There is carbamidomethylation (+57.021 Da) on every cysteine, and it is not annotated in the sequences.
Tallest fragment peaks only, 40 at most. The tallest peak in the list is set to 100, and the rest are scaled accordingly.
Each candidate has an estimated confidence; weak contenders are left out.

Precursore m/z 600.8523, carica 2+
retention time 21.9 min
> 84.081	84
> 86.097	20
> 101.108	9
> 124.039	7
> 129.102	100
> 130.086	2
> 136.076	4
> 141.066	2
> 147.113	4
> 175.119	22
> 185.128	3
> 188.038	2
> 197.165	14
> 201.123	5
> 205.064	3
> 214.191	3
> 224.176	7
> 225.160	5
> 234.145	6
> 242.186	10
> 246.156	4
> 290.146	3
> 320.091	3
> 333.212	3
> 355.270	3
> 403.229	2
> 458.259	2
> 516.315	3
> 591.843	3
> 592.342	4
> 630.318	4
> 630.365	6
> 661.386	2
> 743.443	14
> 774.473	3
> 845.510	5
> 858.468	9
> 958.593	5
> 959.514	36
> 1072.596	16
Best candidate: KLTDLNLIDR (prob. 99%)
Modified residues: none | Matched intensity: 57% | Source protein: rRNA methylase (Cthe_0696, A3DDA2) | Species: Acetivibrio thermocellus
Labelled peaks:
84.081 K-NH3 immonium
86.097 L/I immonium
101.108 a(1)+
175.119 y(1)+
214.191 a(2)+
224.176 b(2)-H2O+
225.160 b(2)-NH3+
242.186 b(2)+
290.146 y(2)+
403.229 y(3)+
458.259 b(4)+
516.315 y(4)+
591.843 parent-H2O++
592.342 parent-NH3++
743.443 y(6)+
858.468 y(7)+
959.514 y(8)+
1072.596 y(9)+

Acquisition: Experimental condition: organism: SEM1b microbial consortium (Ruminiclostridium thermocellum, Coprothermobacter proteolyticus, Methanothermobacter thermautotrophicus and others); material: cells from culture; medium: spruce cellulose medium; time: 13 h. Cleaved with trypsin. Instrument = Q Exactive; fragmentation = HCD.